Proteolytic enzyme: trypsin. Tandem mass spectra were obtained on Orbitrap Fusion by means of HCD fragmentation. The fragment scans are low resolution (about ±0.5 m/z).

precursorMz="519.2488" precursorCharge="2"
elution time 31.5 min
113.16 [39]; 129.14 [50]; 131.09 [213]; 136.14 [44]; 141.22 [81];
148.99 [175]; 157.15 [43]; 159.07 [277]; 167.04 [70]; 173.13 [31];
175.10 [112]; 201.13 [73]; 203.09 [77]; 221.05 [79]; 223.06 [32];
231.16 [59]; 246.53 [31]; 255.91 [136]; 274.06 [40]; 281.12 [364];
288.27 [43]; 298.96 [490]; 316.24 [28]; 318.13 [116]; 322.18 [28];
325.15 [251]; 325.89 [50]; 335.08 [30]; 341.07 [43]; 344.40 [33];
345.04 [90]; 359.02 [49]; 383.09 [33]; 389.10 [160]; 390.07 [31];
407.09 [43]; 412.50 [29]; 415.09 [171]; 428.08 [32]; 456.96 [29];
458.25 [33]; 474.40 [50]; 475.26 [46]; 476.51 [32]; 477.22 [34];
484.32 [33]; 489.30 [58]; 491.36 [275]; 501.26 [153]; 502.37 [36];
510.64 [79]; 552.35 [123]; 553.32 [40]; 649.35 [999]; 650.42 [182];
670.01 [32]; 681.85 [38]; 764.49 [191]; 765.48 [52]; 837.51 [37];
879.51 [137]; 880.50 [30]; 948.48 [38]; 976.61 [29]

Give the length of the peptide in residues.
Its length is 9 residues.

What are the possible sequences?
{"ASDDPYTIR": "99%"}

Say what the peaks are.
649.35	y5
159.07	b2
325.15	y5++
131.09	a2
764.49	y6
650.42	y5 M+1
389.10	b4
879.51	y7
552.35	y4
175.10	y1
765.48	y6 M+1
136.14	immonium Y
157.15	y1-H2O
288.27	y2
274.06	b3
553.32	y4 M+1
948.48	y8-H2O
390.07	b4 M+1
880.50	y7 M+1

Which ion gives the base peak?
Ion y5 is the peak at m/z 649.35: the last 5 residues (PYTIR), charge 1+.

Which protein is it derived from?
Acyl-CoA dehydrogenase (TK0001_1882, A0A2N9AM92), residues 297 to 305.